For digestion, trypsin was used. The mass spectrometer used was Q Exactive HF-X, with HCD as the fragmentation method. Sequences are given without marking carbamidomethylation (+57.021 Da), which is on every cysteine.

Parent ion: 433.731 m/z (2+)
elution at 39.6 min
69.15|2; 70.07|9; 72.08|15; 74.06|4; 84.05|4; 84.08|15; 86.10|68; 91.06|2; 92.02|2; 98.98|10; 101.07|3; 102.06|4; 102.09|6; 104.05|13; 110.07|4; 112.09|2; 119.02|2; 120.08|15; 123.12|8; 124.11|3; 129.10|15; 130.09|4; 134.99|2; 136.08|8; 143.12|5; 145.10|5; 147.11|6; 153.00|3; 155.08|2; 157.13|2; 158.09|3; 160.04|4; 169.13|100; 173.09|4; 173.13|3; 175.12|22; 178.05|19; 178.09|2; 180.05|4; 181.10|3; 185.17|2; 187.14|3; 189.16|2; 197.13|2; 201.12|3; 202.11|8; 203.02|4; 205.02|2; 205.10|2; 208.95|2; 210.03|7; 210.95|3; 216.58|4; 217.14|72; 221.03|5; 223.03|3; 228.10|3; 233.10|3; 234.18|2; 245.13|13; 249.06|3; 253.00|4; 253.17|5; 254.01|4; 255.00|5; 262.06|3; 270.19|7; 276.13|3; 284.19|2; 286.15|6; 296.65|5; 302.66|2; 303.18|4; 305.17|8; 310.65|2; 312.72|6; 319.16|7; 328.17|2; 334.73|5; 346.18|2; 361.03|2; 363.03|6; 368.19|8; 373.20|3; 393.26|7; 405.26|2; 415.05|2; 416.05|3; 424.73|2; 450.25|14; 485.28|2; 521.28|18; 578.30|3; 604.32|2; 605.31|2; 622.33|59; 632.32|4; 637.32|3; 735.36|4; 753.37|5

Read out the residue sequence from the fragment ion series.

Given a precursor m/z of 433.731 and a charge of 2+, the neutral mass equals 865.447 Da.

The y series is read from the C-terminus and starts from water plus a proton (19.018):
y1 175.12: +156.10 = R
y2 303.18: +128.06 = Q
y3 450.25: +147.07 = F
y4 521.28: +71.03 = A
y5 622.33: +101.05 = T
y6 753.37: +131.04 = M
Final y -> MH+: 113.08 = L/I

Reading from the N-terminal end, the b series starts at a proton (1.007):
b2 245.13: +244.12 = tentatively F + P, or L/I + M, order unknown
b3 346.18: +101.05 = T

The peptide comes out as LMTAFQR, calculated mass 865.448 Da. Telling L from I takes more than these masses.

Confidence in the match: 0.99
Explained peaks:
m/z 74.06: immonium T
m/z 84.05: immonium Q-17
m/z 86.10: immonium L/I
m/z 101.07: immonium Q
m/z 104.05: immonium M
m/z 112.09: immonium R-17
m/z 120.08: immonium F
m/z 145.10: int TA-28
m/z 155.08: int TA-18
m/z 158.09: y1-17
m/z 173.09: int TA
m/z 175.12: y1
m/z 205.10: int MT-28
m/z 217.14: a2
m/z 233.10: int MT
m/z 245.13: b2
m/z 276.13: int FQ
m/z 286.15: y2-17
m/z 302.66: y5-18(2+)
m/z 303.18: y2
m/z 328.17: b3-18
m/z 346.18: b3
m/z 368.19: y6-18(2+)
m/z 424.73: prec-18(2+)
m/z 450.25: y3
m/z 521.28: y4
m/z 604.32: y5-18
m/z 605.31: y5-17
m/z 622.33: y5
m/z 735.36: y6-18
m/z 753.37: y6